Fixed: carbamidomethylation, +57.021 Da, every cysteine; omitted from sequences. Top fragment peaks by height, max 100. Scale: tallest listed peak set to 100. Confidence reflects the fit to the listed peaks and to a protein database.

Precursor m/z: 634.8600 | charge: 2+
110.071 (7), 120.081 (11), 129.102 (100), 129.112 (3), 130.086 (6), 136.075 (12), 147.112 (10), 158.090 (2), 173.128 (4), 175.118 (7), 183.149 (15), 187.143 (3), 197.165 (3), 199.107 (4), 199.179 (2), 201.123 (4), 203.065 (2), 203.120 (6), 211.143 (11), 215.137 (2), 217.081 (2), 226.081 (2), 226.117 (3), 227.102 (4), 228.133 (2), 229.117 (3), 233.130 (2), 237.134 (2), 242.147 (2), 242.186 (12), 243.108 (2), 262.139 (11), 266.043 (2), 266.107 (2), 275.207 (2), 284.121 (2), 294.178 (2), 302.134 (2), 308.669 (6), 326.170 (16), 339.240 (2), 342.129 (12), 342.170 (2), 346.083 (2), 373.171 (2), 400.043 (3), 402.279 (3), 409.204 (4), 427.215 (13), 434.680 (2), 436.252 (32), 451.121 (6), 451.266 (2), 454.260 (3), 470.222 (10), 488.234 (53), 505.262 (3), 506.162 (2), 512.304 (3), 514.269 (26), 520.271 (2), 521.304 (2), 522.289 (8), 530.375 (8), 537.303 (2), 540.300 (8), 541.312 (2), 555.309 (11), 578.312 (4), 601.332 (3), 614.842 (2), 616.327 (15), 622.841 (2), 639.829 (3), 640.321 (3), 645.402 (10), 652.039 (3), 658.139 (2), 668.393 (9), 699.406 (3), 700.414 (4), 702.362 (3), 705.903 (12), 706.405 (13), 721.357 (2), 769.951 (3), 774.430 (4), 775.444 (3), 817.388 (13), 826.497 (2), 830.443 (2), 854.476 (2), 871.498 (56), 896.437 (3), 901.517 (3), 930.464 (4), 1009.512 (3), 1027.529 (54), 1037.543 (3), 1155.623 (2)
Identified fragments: y1+ +K = 147.112, y2+ +D = 262.139, y4+ +PE = 488.234, y6+ +TI = 702.362, y7+ +D = 817.388, y7++ = 409.204, y8+ +L = 930.464, y9+ +P = 1027.529, y9++ = 514.269, y10+ +K = 1155.623, y10++ = 578.312, b2+ +IK = 242.186, b3+ +P = 339.240, b6+ +LDT = 668.393, y1-H2O+ = 129.102, y1-NH3+ = 130.086, y3-H2O+ = 373.171, y4-H2O+ = 470.222, y9-H2O+ = 1009.512, y9-H2O++ = 505.262, internal PLD = 326.170, internal PED = 342.129, internal PLDT = 427.215, internal PLDTI = 540.300
Call: IKPLDTIPEDK (0.99)
Molecular formula: C57H97N13O19 | Error: +2.4 ppm | Bond coverage: 9 of 10 | Protein: Cyclin-dependent kinase 14 (CDK14, O94921) | Taxon: Homo sapiens | Precursor neutral mass: 1267.705 Da

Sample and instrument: Material from Homo sapiens was analysed. The technique used to fragment the peptides was HCD.